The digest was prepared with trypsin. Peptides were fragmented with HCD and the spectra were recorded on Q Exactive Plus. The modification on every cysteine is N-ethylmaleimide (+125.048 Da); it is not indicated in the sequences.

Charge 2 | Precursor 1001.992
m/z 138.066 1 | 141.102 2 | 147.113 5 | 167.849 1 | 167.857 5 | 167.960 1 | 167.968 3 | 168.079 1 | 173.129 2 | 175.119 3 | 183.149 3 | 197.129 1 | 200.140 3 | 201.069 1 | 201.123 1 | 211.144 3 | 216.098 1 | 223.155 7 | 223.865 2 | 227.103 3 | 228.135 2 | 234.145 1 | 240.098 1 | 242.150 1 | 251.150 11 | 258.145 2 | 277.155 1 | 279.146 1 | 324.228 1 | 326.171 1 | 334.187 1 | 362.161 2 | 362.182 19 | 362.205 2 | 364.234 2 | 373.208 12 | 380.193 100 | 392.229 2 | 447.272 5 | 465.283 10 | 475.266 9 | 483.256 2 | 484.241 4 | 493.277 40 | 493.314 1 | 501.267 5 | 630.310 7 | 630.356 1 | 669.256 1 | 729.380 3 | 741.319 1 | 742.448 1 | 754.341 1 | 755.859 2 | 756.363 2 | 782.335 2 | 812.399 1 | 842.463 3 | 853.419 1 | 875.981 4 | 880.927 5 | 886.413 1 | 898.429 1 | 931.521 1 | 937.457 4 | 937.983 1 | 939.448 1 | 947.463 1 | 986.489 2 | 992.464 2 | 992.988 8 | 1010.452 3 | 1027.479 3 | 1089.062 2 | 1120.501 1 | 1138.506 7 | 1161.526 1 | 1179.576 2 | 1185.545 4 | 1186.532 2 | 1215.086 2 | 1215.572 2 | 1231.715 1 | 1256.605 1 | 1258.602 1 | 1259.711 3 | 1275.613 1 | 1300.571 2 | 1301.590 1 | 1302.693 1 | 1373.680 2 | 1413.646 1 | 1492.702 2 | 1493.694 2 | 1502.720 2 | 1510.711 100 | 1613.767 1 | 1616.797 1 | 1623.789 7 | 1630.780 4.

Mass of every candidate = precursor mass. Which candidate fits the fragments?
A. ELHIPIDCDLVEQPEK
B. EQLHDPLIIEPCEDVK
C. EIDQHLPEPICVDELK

Pick A, ELHIPIDCDLVEQPEK. b and y ions that find a matching peak: 20 for A, 2 for B and 3 for C.

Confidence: near certain, 99%
Fragment matches: 147.113 y1 | 183.149 int. IP-CO | 211.144 int. IP | 223.155 int. LH-CO | 227.103 int. PE | 251.150 int. LH | 258.145 y2-H2O | 324.228 int. IPI | 326.171 int. PID | 362.182 b3-H2O | 364.234 int. LHI | 373.208 y3 | 380.193 b3 | 465.283 a4 | 475.266 b4-H2O | 483.256 y4-H2O | 484.241 y4-NH3 | 493.277 b4 | 501.267 y4 | 630.310 y5 | 669.256 int. PIDCD | 729.380 y6 | 755.859 y12^2+ | 756.363 y12^2+ isotope | 782.335 int. PIDCDL | 812.399 y13^2+ | 842.463 y7 | 880.927 y14^2+ | 992.988 parent-H2O^2+ | 1161.526 b9 | 1185.545 y9 | 1256.605 b10-H2O | 1300.571 y10 | 1373.680 b11 | 1413.646 y11 | 1492.702 y12-H2O | 1493.694 y12-NH3 | 1502.720 b12 | 1510.711 y12 | 1623.789 y13 | 1630.780 b13